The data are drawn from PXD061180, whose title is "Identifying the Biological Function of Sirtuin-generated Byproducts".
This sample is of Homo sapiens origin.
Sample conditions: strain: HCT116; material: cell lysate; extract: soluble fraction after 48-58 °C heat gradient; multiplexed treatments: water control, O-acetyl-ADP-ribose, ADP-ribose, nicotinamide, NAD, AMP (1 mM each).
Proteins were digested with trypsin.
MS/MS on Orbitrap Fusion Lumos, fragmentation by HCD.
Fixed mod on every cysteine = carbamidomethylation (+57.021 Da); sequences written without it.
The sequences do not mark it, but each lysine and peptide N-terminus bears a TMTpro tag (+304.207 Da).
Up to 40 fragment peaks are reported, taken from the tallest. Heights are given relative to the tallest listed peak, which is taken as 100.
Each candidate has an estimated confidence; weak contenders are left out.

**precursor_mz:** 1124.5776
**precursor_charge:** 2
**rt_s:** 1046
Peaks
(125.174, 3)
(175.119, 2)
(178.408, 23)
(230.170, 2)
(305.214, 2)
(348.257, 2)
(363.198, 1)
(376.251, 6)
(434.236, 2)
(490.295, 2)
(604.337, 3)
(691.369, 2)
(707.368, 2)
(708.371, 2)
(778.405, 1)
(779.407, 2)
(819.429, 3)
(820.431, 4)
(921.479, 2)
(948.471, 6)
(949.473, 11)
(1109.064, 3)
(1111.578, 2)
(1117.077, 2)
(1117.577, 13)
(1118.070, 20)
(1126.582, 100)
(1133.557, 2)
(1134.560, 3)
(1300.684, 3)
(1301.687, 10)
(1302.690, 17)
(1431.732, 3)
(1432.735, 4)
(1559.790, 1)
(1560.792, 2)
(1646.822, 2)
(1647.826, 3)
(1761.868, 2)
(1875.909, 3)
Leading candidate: ANNSQEPSPQLASSVASTR (0.90)
Mass error: -0.4 ppm
Share of listed intensity explained: 13%
Protein's organism: Homo sapiens
Residues whose order the peaks leave open: P7-L11, S13-V15, S17-T18
Peak labels:
175.119 → y(1)
305.214 → intact tag
348.257 → a(1)
363.198 → y(3)
376.251 → b(1)
434.236 → y(4)
490.295 → b(2)
604.337 → b(3)
691.369 → b(4)
707.368 → y(7)
778.405 → y(8)
819.429 → b(5)
948.471 → b(6)
1300.684 → y(13)